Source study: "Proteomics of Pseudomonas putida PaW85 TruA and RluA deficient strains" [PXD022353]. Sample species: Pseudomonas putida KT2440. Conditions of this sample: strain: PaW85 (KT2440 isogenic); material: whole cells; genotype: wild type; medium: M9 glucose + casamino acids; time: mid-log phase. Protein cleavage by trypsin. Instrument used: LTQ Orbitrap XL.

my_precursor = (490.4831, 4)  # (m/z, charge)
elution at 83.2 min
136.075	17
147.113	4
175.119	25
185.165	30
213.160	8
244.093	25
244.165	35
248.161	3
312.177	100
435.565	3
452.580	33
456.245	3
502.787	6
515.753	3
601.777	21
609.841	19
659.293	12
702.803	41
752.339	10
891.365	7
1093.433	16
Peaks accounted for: 175.119 = y1 | 312.177 = y2 | 515.753 = y7^2 | 601.777 = y9^2 | 659.293 = y10^2 | 702.803 = y11^2 | 752.339 = y12^2 | 213.160 = b2 | 456.245 = b4 | 185.165 = a2 | 244.093 = int DQ | 136.075 = imm Y
Shortlist: {"VLDQVSDGDFYRHDHR": "very strong"}
Cleavages seen: 8 of 15
Protein: Replicative DNA helicase (dnaB, Q88DF2)
Protein positions: 44-59